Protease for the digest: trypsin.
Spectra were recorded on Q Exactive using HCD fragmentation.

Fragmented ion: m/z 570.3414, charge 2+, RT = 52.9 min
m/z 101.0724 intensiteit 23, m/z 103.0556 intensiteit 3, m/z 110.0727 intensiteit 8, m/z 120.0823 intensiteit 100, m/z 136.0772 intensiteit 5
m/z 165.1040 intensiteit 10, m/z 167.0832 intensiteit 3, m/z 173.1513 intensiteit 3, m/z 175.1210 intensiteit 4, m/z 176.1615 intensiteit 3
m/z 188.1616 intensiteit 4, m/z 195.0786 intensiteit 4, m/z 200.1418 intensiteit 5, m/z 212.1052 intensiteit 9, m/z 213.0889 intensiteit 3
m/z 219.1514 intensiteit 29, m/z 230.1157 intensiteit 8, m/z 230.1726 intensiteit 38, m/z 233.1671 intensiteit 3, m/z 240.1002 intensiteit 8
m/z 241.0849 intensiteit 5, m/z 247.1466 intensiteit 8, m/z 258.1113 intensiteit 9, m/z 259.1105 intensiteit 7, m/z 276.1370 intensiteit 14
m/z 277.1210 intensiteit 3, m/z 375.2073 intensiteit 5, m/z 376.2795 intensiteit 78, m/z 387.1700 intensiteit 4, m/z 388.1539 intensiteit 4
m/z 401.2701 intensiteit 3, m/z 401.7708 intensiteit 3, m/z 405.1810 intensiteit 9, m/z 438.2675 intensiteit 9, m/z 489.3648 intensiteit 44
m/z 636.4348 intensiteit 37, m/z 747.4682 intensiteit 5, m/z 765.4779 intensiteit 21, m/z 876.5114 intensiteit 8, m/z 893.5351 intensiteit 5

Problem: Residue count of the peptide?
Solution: Its length is 7 residues.

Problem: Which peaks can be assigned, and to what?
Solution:
- y1, 376.2795
- y2, 489.3648
- y3, 636.4348
- y4, 765.4779
- y5, 893.5351
- b2, 247.1466
- b3, 375.2073
- y4-H2O, 747.4682
- y5-NH3, 876.5114
- y5-H2O++, 438.2675
- a2, 219.1514
- QE-CO internal, 230.1157
- QE-H2O internal, 240.1002
- QE internal, 258.1113
- EF-H2O internal, 259.1105
- FQ internal, 276.1370
- EF internal, 277.1210
- FQE-H2O internal, 387.1700
- FQE internal, 405.1810
- imm(Q), 101.0724
- imm(F), 120.0823
- cleaved tag, 230.1726

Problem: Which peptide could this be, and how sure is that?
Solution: VFQEFIK(tmt) (confidence 99%)

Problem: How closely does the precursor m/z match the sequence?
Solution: The error is +8.2 ppm, given a calculated m/z of 570.3367.

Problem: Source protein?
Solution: Annexin A6 (Anxa6, P14824, Mus musculus), residues 562 to 568.

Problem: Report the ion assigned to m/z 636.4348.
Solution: Assignment for m/z 636.4348: y3, i.e. the last 3 residues (FIK), charge 1+.